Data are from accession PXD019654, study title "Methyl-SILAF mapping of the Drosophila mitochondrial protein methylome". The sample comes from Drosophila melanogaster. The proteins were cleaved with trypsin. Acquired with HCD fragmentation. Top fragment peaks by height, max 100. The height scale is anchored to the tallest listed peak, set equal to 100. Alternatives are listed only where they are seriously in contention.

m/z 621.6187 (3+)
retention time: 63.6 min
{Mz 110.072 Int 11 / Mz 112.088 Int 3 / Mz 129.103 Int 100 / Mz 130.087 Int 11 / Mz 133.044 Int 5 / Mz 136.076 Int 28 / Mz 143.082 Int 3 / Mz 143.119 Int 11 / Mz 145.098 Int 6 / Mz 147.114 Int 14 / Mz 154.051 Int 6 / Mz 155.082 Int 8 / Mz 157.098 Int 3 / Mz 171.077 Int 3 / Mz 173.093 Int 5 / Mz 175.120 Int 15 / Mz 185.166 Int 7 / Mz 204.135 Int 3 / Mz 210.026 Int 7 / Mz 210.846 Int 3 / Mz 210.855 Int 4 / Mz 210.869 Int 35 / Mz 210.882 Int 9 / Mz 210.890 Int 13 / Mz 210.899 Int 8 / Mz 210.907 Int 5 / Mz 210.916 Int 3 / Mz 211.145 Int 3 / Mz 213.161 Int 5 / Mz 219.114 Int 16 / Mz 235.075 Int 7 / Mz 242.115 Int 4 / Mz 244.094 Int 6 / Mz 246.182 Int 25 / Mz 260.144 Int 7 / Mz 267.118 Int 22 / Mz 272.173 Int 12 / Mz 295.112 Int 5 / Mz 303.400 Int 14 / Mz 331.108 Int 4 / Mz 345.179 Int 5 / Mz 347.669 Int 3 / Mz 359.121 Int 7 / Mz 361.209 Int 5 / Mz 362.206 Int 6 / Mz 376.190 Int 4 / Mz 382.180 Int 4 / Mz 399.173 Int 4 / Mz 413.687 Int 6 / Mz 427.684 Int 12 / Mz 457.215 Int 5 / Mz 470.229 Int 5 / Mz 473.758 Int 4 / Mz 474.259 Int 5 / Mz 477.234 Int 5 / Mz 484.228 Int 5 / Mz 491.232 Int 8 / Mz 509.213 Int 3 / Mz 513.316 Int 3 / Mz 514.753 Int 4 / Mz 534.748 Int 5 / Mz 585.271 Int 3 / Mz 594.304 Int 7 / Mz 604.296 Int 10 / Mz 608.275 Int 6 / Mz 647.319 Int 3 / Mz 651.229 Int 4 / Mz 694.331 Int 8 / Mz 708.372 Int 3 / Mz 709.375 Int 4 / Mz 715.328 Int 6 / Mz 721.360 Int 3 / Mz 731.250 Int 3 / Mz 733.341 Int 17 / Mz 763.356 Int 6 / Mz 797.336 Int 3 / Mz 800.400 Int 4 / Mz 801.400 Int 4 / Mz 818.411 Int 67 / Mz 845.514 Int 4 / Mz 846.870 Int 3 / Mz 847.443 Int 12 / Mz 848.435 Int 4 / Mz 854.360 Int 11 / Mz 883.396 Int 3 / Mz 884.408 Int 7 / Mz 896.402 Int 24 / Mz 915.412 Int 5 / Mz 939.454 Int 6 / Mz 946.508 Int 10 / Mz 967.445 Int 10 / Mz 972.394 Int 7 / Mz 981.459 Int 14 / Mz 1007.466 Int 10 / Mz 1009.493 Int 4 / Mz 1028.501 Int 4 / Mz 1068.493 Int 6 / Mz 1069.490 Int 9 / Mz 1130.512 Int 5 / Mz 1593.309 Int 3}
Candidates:
1. GLHRDDC[Carbamidomethyl]LYENEDVK [confident, 99%]
Modified residues: carbamidomethylation on C7
Formula: C77H119N23O29S
Calculated mass: 1861.8265 Da
Mass error: +4.2 ppm
Explained intensity: 39%
Protein's organism: Drosophila melanogaster
Measured neutral mass: 1861.834 Da
Specificity: one end was not made by the enzyme
Peak labels:
110.072	H immonium
112.088	R-NH3 immonium
129.103	y1-H2O
130.087	y1-NH3
133.044	C(cam) immonium
136.076	Y immonium
143.119	a2
147.114	y1
246.182	y2
347.669	b6^2
359.121	internal NED
361.209	y3
427.684	b7^2
484.228	b8^2
585.271	y9^2
604.296	y5
694.331	b6
715.328	y6-H2O
733.341	y6
846.870	y13^2
854.360	b7
896.402	y7
939.454	a8
967.445	b8
1009.493	y8
1130.512	b9